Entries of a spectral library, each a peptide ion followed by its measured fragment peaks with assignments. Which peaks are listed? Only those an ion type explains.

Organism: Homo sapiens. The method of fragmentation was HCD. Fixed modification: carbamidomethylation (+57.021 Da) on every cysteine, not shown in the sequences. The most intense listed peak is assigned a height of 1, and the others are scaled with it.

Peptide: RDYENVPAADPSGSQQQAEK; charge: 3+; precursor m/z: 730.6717
[
777.351: 1.00 [b6]
1131.510: 0.77 [b10]
1059.503: 0.75 [y10]
530.257: 0.62 [y10^2]
355.161: 0.61 [internal PAAD]
749.352: 0.45 [a6]
678.281: 0.42 [b5]
962.448: 0.22 [y9]
1174.540: 0.18 [y11]
875.421: 0.18 [y8]
1016.480: 0.16 [b9]
707.329: 0.15 [y14^2]
945.447: 0.09 [b8]
169.096: 0.09 [internal PA]
147.112: 0.07 [y1]
240.133: 0.07 [internal PAA]
587.769: 0.06 [y11^2]
185.093: 0.06 [internal PS]
603.317: 0.05 [y5]
1041.493: 0.05 [y10-18]
818.399: 0.05 [y7]
141.103: 0.05 [internal PA-28]
258.145: 0.03 [y2-18]
157.097: 0.03 [internal PS-28]
]
Confidence: near certain

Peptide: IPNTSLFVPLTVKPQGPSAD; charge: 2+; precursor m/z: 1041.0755
[
1209.659: 1.00 [y12]
671.305: 0.40 [y7]
313.152: 0.20 [internal PNT]
872.497: 0.19 [b8]
660.341: 0.18 [internal PNTSLF]
1455.812: 0.17 [y14]
1308.742: 0.15 [y13]
495.262: 0.14 [b5-18]
799.406: 0.13 [y8]
513.273: 0.13 [b5]
212.105: 0.08 [internal PN]
855.477: 0.08 [b8-17]
626.357: 0.07 [b6]
854.483: 0.07 [b8-18]
400.186: 0.07 [internal PNTS]
999.519: 0.07 [y10]
539.358: 0.06 [internal PLTVK]
446.192: 0.04 [y5]
773.428: 0.04 [b7]
295.142: 0.04 [internal PNT-18]
598.363: 0.03 [a6]
745.433: 0.03 [a7]
844.499: 0.03 [a8]
211.145: 0.03 [b2]
608.348: 0.03 [b6-18]
485.277: 0.03 [a5]
828.462: 0.02 [y16^2]
1568.886: 0.02 [y15]
1192.623: 0.02 [y12-17]
183.152: 0.02 [a2]
605.335: 0.02 [y12^2]
447.262: 0.02 [internal SLFV]
426.239: 0.02 [b4]
312.194: 0.02 [internal PLT]
411.263: 0.02 [internal VPLT]
294.185: 0.02 [internal PLT-18]
]
Confidence: very likely

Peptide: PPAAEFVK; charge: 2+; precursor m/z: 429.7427
[
761.423: 1.00 [y7]
381.216: 0.94 [y7^2]
664.370: 0.35 [y6]
147.114: 0.32 [y1]
613.302: 0.32 [b6]
130.087: 0.22 [y1-17]
129.103: 0.21 [y1-18]
516.249: 0.21 [internal PAAEF]
466.233: 0.20 [b5]
593.334: 0.18 [y5]
369.180: 0.14 [internal PAAE]
712.372: 0.13 [b7]
615.316: 0.13 [internal PAAEFV]
393.251: 0.12 [y3]
684.377: 0.11 [a7]
240.136: 0.09 [internal PAA]
120.082: 0.08 [imm(F)]
585.309: 0.08 [a6]
337.188: 0.08 [b4]
246.183: 0.08 [y2]
348.157: 0.05 [internal AEF]
522.296: 0.05 [y4]
195.114: 0.04 [b2]
266.151: 0.04 [b3]
167.119: 0.03 [a2]
419.195: 0.03 [internal AAEF]
272.126: 0.03 [internal AAE]
]
Confidence: near certain

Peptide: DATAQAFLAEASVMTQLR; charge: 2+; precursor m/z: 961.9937
[
1105.576: 1.00 [y10]
1034.540: 0.68 [y9]
1218.661: 0.65 [y11]
1365.733: 0.58 [y12]
905.495: 0.48 [y8]
834.457: 0.42 [y7]
1436.767: 0.39 [y13]
648.354: 0.29 [y5]
558.255: 0.24 [b6]
341.148: 0.23 [b4-18]
517.313: 0.21 [y4]
270.110: 0.21 [b3-18]
747.427: 0.19 [y6]
288.121: 0.18 [b3]
540.244: 0.14 [b6-18]
175.120: 0.14 [y1]
705.324: 0.13 [b7]
120.082: 0.13 [imm(F)]
1564.834: 0.12 [y14]
359.159: 0.11 [b4]
818.412: 0.11 [b8]
200.105: 0.11 [internal AQ]
687.313: 0.10 [b7-18]
469.208: 0.09 [b5-18]
416.266: 0.09 [y3]
288.206: 0.08 [y2]
301.153: 0.08 [internal TAQ]
487.218: 0.08 [b5]
800.399: 0.07 [b8-18]
889.449: 0.07 [b9]
372.191: 0.07 [internal ATAQ]
271.142: 0.06 [internal AQA]
173.094: 0.06 [internal AT]
187.073: 0.05 [b2]
801.392: 0.05 [b8-17]
1018.499: 0.05 [b10]
1016.525: 0.04 [y9-18]
871.435: 0.04 [b9-18]
347.174: 0.04 [internal QAF]
332.200: 0.04 [internal AFL]
774.412: 0.04 [y14-17^2]
1547.810: 0.03 [y14-17]
159.078: 0.03 [a2]
155.083: 0.03 [internal AT-18]
283.143: 0.03 [internal TAQ-18]
773.912: 0.03 [y14-18^2]
1347.728: 0.03 [y12-18]
261.160: 0.02 [internal FL]
1089.531: 0.01 [b11]
]
Confidence: near certain

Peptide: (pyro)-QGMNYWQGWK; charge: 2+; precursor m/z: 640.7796
[
704.351: 1.00 [y5]
577.208: 0.77 [b5]
390.214: 0.76 [y3]
414.144: 0.50 [b4]
147.113: 0.48 [y1]
867.413: 0.45 [y6]
300.101: 0.41 [b3]
501.246: 0.37 [y4-17]
518.273: 0.37 [y4]
130.086: 0.25 [y1-17]
386.149: 0.22 [a4]
246.091: 0.19 [internal MN]
333.192: 0.17 [y2]
500.262: 0.14 [y4-18]
763.285: 0.14 [b6]
964.431: 0.13 [y7-17]
632.264: 0.12 [prec-17^2]
129.102: 0.12 [y1-18]
159.092: 0.11 [imm(W)]
372.164: 0.11 [internal WQG]
250.119: 0.10 [internal NY-28]
981.460: 0.10 [y7]
136.076: 0.10 [imm(Y)]
948.369: 0.10 [b8]
746.260: 0.10 [b6-17]
931.332: 0.08 [b8-17]
549.212: 0.08 [a5]
687.325: 0.07 [y5-17]
315.145: 0.07 [internal WQ]
244.109: 0.06 [internal GW]
558.248: 0.04 [internal WQGW]
278.113: 0.04 [internal NY]
322.156: 0.04 [internal YW-28]
850.392: 0.04 [y6-17]
350.148: 0.03 [internal YW]
216.113: 0.03 [internal GW-28]
874.324: 0.03 [b7-17]
535.231: 0.03 [internal YWQG]
169.060: 0.03 [b2]
1134.452: 0.02 [b9]
1117.429: 0.01 [b9-17]
186.088: 0.01 [internal QG]
559.193: 0.01 [b5-18]
218.096: 0.01 [internal MN-28]
]
Confidence: near certain